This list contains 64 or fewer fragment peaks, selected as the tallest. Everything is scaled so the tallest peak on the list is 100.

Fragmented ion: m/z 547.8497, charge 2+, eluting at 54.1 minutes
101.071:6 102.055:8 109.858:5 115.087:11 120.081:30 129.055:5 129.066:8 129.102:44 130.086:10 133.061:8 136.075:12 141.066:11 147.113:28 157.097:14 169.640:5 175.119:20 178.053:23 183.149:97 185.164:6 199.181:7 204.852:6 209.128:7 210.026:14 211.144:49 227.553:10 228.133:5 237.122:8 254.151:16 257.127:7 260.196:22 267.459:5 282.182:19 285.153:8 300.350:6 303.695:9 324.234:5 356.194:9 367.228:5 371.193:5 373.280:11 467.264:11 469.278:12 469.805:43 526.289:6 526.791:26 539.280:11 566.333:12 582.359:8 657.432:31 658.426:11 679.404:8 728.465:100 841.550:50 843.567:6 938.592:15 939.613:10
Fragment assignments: 101.071 is Q immonium | 129.066 is AG internal | 129.102 is a1 | 130.086 is y1-NH3 | 147.113 is y1 | 157.097 is b1 | 183.149 is PL-CO internal | 211.144 is PL internal | 228.133 is QV internal | 254.151 is b2 | 260.196 is y2 | 282.182 is PLA internal | 285.153 is GQV internal | 356.194 is AGQV internal | 373.280 is y3 | 467.264 is PLAGQ internal | 469.805 is y9++ | 566.333 is PLAGQV internal | 657.432 is y6 | 728.465 is y7 | 841.550 is y8
What it could be:
- (carb)-LPLAGQVLLK (good)
Modifications: carbamylation on the N-terminus
Molecular formula: C51H91N13O13
Theoretical neutral mass: 1093.6859 Da
Mass error: -1.0 ppm
Bond coverage: 7 of 9
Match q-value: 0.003
Species: Mus musculus
Order not fixed by the main ion series: G5-V7

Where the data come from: Taxon: Mus musculus. Sample conditions: strain: NIH3T3; material: cells; time: 9 hours. Enzyme used for proteolysis: trypsin. Spectra from Q Exactive.